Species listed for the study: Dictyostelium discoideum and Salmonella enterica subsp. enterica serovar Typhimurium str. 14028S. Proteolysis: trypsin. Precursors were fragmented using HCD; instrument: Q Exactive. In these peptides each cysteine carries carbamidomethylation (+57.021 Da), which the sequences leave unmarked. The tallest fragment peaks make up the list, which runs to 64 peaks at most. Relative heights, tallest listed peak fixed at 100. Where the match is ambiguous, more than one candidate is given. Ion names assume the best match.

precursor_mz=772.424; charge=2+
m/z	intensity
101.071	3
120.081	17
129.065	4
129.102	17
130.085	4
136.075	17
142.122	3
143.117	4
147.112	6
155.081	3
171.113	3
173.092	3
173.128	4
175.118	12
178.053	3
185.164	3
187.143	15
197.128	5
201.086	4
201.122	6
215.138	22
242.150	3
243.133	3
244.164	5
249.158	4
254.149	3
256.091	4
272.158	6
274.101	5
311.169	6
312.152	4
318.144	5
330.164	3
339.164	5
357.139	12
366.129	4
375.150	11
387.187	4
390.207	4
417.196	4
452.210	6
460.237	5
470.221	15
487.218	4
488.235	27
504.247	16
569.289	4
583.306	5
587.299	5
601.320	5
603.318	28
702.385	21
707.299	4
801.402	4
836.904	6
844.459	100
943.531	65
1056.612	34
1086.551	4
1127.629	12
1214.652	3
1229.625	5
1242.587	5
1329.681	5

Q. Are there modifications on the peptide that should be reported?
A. No, nothing to report.

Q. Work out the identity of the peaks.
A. {"Imm-Q": 101.071, "VA-CO internal": 143.117, "VA internal": 171.113, "y1": 175.118, "a2": 187.143, "b2-H2O": 197.128, "b2": 215.138, "VAA internal": 242.150, "SAL-H2O internal": 254.149, "DSA-H2O internal": 256.091, "SAL internal": 272.158, "DSA internal": 274.101, "b3-H2O": 312.152, "b3": 330.164, "TDSA internal": 375.150, "DSAL internal": 387.187, "y3": 390.207, "b4": 417.196, "a5": 460.237, "b5-H2O": 470.221, "b5": 488.235, "y4": 504.247, "b6-H2O": 583.306, "b6": 601.320, "y5": 603.318, "y6": 702.385, "y8": 844.459, "y9": 943.531, "y10": 1056.612}

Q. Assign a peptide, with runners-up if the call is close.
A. ITDSALVAAVVNSQR
Confidence: 0.99
Close rivals: none

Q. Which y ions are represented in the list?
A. y1, y3, y4, y5, y6, y8, y9 and y10.

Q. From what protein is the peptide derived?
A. AAA ATPase domain-containing protein (DDB_G0289047, Q54I27, Dictyostelium discoideum), residues 300 to 314.

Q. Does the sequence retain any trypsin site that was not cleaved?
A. No site was missed.